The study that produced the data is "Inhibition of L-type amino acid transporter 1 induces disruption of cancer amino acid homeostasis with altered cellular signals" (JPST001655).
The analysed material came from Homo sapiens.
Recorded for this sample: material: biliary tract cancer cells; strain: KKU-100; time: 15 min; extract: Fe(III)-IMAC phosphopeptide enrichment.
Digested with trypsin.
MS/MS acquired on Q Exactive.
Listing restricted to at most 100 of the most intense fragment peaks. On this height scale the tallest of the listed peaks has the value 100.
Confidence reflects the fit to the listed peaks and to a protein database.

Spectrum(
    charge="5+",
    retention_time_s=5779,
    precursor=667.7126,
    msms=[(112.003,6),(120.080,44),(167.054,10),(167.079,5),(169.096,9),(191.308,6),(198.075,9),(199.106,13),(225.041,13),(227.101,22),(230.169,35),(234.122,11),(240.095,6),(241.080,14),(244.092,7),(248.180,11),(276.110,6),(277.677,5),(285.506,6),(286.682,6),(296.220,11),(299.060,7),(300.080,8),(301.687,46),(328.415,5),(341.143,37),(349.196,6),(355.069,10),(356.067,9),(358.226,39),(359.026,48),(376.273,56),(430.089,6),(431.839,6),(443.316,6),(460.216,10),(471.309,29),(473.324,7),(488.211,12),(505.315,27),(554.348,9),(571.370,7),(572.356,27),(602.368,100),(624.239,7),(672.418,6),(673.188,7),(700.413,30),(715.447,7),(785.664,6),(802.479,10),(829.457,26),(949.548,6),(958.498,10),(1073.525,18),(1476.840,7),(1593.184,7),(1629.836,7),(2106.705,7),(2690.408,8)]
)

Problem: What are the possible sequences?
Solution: (tmt)-QITQEEDDS(ph)DEEVAPENFFSLPEK(tmt), almost certain

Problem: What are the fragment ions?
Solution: 120.080 -> imm. F, 169.096 -> int AP, 199.106 -> int PE-CO, 227.101 -> int PE, 230.169 -> cleaved tag, 244.092 -> int EN, 301.687 -> y3²⁺, 341.143 -> int PEN, 358.226 -> b1, 376.273 -> y1, 443.316 -> a2, 471.309 -> b2, 488.211 -> int PENF, 505.315 -> y2, 554.348 -> b3-H2O, 572.356 -> b3, 602.368 -> y3, 672.418 -> a4, 700.413 -> b4, 715.447 -> y4, 802.479 -> y5, 829.457 -> b5, 949.548 -> y6, 958.498 -> b6, 1073.525 -> b7

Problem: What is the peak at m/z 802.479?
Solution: m/z 802.479: y5, the last 5 residues (SLPEK), charge 1+.

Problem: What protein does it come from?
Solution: Proline-rich protein PRCC (PRCC, Q92733), residues 259 to 282.

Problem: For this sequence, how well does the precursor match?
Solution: By calculation the m/z is 667.7117, which means an error of +1.4 ppm.